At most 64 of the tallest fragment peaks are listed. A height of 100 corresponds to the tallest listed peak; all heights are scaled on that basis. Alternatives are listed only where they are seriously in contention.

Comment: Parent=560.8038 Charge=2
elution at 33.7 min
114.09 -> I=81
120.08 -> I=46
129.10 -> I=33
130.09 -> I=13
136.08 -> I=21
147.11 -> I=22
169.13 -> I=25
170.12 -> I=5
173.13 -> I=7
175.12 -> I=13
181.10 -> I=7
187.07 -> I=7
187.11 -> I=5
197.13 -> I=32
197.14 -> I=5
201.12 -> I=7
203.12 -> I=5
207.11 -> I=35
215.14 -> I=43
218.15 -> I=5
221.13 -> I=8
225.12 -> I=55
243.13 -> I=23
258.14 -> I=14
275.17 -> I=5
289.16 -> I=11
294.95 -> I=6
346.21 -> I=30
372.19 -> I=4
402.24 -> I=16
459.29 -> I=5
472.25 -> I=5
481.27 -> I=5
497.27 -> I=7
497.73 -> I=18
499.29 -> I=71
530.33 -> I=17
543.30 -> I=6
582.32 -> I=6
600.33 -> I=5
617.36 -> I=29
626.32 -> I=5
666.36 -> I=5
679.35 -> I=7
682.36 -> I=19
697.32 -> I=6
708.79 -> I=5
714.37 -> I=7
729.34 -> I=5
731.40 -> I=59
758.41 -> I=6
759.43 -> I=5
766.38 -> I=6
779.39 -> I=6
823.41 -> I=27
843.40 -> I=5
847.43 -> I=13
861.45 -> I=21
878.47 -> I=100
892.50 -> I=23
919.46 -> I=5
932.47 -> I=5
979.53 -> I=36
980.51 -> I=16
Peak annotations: a1 (114.09), Imm-F (120.08), y1-H2O (129.10), y1-NH3 (130.09), y1 (147.11), a2 (215.14), b2-H2O (225.12), b2 (243.13), y2-NH3 (258.14), y2 (275.17), y3 (346.21), b3-H2O (372.19), y4 (459.29), y5 (530.33), y6-NH3 (600.33), y6 (617.36), y7-NH3 (714.37), y7 (731.40), y8-NH3 (861.45), y8 (878.47), y9 (979.53)
Best match: [+42.0106]-VTFNSALAQK - 0.99
PTMs: acetylation on the N-terminus
Elemental formula: C50H81N13O16
Calculated mass: 1119.5924 Da
Precursor error: +0.6 ppm
Intensity explained: 56%
Species: Homo sapiens
Precursor neutral mass: 1119.593 Da
Order taken from the database: none

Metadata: This one is from Homo sapiens. Digest: trypsin. For these spectra the fragmentation method was HCD.